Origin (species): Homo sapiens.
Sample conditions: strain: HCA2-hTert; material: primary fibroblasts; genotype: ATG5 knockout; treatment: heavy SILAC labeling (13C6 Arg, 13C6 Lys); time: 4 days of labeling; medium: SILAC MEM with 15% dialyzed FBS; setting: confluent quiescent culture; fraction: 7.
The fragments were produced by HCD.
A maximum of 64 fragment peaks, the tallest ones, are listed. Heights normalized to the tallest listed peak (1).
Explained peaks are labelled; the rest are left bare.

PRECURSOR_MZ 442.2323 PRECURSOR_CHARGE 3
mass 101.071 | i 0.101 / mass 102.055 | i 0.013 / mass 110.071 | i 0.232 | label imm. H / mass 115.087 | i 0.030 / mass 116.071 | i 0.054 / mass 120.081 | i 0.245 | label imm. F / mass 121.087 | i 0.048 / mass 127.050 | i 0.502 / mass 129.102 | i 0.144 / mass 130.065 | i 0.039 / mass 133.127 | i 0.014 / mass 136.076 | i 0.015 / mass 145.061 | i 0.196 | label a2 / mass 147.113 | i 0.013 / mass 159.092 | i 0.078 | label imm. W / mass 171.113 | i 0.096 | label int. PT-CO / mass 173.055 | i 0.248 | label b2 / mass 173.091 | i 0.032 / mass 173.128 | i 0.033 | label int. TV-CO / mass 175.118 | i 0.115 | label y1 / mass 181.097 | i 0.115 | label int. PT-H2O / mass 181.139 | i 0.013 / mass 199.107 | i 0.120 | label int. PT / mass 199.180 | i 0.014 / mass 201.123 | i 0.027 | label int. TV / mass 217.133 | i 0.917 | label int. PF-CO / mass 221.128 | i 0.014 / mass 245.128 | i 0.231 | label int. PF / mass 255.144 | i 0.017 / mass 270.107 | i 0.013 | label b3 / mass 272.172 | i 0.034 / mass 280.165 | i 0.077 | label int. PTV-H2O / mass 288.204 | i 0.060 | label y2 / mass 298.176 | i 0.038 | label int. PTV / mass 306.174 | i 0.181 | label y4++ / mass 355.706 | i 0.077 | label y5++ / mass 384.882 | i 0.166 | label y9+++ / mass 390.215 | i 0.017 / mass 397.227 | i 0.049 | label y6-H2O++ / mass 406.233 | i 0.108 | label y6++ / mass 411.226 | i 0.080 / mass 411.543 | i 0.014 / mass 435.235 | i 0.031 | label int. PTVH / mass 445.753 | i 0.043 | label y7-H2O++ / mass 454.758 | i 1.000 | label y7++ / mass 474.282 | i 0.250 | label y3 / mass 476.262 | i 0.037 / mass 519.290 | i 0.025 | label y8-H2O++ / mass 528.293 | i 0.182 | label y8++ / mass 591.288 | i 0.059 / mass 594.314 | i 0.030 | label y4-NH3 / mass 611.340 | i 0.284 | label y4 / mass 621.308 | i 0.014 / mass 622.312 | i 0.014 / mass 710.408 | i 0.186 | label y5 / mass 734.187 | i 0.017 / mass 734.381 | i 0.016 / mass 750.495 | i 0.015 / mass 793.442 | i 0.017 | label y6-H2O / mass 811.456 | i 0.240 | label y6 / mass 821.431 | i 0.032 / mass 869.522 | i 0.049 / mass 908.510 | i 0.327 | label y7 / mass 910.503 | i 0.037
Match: GDPFPTVHWLR, almost certain
Modifications: none | Chemical formula: C63H89N17O15 | Calculated monoisotopic mass: 1323.6724 Da | Precursor mass error: +2.0 ppm | Share of listed intensity explained: 80% | Protein match: Myosin light chain kinase, smooth muscle (MYLK, Q15746) | Residues whose order the peaks leave open: G1-D2